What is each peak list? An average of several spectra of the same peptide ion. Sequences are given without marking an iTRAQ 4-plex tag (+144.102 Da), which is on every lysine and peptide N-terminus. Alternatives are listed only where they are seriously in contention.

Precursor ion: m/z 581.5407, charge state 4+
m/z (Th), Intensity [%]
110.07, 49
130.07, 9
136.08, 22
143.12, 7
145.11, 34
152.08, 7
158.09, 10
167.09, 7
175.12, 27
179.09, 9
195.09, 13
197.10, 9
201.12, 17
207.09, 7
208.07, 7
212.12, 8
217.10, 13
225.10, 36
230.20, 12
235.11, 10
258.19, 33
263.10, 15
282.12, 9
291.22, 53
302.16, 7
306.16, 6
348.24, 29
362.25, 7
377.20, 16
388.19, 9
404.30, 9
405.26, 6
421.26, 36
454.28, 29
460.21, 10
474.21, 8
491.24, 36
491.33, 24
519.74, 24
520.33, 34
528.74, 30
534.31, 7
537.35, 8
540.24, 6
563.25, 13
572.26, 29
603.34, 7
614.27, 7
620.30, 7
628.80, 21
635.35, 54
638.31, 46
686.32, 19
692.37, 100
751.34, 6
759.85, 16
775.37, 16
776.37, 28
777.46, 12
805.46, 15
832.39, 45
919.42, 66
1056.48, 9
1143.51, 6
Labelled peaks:
* 175.12 = y1 +R
* 306.16 = y2 +M
* 377.20 = y3 +A
* 491.24 = y4 +N
* 638.31 = y5 +F
* 775.37 = y6 +H
* 388.19 = y6^2
* 832.39 = y7 +G
* 919.42 = y8 +S
* 460.21 = y8^2
* 1056.48 = y9 +H
* 528.74 = y9^2
* 1143.51 = y10 +S
* 572.26 = y10^2
* 628.80 = y11^2 +L
* 686.32 = y12^2 +D
* 759.85 = y13^2 +F
* 258.19 = b1 +I
* 421.26 = b2 +Y
* 520.33 = b3 +V
* 635.35 = b4 +D
* 692.37 = b5 +G
* 805.46 = b6 +I
* 158.09 = y1-NH3
* 474.21 = y4-NH3
* 519.74 = y9-H2O^2
* 563.25 = y10-H2O^2
* 751.34 = y13-NH3^2
* 230.20 = a1
* 777.46 = a6
* 167.09 = int(GH-CO)
* 195.09 = int(GH)
* 197.10 = int(SH-CO)
* 201.12 = int(LS)
* 207.09 = int(SH-H2O)
* 225.10 = int(SH)
* 235.11 = int(FD-CO)
* 263.10 = int(FD)
* 282.12 = int(HSG)
* 110.07 = immonium H
* 136.08 = immonium Y
* 145.11 = tag ion
Hits: {"IYVDGIFDLSHSGHFNAMR": "near certain"}
PTMs: only the fixed ones; Intensity explained: 77%; Cleavages seen: 18 of 18

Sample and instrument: The specimen is from Plasmodium falciparum. MS2 fragmentation method: HCD.